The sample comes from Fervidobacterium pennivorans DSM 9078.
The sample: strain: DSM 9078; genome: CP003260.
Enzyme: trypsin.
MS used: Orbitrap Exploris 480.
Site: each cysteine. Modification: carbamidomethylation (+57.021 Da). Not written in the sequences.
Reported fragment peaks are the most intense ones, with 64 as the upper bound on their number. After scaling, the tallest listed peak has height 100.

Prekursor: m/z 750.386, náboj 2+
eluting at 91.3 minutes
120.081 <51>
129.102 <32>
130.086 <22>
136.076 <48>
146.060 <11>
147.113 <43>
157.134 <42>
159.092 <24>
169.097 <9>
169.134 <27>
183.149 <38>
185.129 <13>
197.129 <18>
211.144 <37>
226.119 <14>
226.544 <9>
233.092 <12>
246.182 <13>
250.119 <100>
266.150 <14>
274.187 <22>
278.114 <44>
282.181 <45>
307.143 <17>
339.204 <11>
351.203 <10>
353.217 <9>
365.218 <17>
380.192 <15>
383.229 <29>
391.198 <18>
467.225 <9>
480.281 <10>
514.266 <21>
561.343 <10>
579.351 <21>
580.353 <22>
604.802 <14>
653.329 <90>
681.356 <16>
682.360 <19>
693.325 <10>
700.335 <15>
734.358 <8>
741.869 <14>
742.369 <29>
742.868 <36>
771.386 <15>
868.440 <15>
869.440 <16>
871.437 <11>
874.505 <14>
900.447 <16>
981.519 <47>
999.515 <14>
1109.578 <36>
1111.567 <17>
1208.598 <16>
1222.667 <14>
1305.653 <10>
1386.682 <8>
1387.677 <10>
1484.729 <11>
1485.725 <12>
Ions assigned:
147.113  y1
351.203  y3
514.266  y4
771.386  y6
981.519  y8
1109.578  y10
1222.667  y11
278.114  b2
391.198  b3
129.102  y1-H2O
130.086  y1-NH3
250.119  a2
741.869  precursor-NH3^2+
226.119  int(GAP)
282.181  int(APL)
339.204  int(IGAP)
353.217  int(APLA)
120.081  immonium F
136.076  immonium Y
159.092  immonium W
Best candidate: NYIGAPLAWYGFK [0.99]
Chemical formula: C75H102N16O17 | Monoisotopic mass: 1498.7609 Da | Matched intensity: 43% | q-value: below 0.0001 | Species: Fervidobacterium pennivorans | Neutral mass: 1498.757 Da